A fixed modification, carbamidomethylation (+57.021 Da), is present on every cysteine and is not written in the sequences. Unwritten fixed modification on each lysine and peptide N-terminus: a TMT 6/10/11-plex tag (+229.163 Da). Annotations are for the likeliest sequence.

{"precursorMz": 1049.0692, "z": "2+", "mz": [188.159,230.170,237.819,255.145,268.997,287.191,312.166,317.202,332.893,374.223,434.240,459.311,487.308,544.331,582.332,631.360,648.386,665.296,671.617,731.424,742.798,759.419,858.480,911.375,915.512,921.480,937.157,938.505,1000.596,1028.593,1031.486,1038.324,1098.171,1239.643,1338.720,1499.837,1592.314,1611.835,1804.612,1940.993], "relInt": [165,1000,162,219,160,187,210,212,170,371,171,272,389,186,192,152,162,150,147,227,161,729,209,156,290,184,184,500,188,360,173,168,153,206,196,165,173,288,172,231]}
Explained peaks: y6 = 582.332 | y10 = 938.505 | y13 = 1239.643 | y14 = 1338.720 | b1 = 317.202 | b2 = 374.223 | b3 = 487.308 | b4 = 544.331 | b5 = 631.360 | b6 = 759.419 | b7 = 858.480 | b8 = 915.512 | b9 = 1028.593 | y2-NH3 = 255.145 | y3-NH3 = 312.166 | y10-NH3 = 921.480 | a3 = 459.311 | a6 = 731.424 | a9 = 1000.596 | cleaved tag = 230.170
Match: SGLGSQVGLMP(+15.99)GSVGPVGPR (likely, 75%) or SGLGSQVGLM(+15.99)PGSVGPVGPR (unlikely, 20%)
Same sequence; the site is what is uncertain.
Protein match: Collagen alpha-2(V) chain (Col5a2, Q3U962)
Residues: 200-219

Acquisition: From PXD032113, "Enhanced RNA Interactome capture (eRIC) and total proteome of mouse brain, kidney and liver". This sample is of Mus musculus origin. The sample: strain: C57BL/6J; genotype: wild type. The enzyme used for digestion was trypsin. Instrument = Orbitrap Fusion Lumos.